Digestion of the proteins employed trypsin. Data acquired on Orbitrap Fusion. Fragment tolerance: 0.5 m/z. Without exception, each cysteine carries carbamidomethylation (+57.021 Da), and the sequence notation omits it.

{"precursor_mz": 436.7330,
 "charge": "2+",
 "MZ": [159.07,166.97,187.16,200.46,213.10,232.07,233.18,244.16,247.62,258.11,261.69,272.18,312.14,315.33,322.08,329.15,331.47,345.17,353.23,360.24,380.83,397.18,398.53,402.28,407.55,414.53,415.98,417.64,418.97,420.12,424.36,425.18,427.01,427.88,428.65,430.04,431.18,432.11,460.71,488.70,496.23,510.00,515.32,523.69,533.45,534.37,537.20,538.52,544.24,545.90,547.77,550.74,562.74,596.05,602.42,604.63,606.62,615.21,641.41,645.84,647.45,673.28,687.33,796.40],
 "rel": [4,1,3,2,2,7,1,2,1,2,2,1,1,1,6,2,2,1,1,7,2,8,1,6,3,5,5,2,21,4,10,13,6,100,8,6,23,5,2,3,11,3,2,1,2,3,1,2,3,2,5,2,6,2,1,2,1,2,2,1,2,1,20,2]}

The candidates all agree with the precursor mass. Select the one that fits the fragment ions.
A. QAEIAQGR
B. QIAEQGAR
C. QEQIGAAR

A
Count the b and y ions that match: 9 for A, 1 for B and 4 for C.

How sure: confident
Explained peaks: 232.07 [y2], 360.24 [y3], 424.36 [b4-H2O], 425.18 [b4-NH3], 427.88 [p-H2O(2+)], 431.18 [y4], 432.11 [y4 13C], 496.23 [b5-NH3], 544.24 [y5]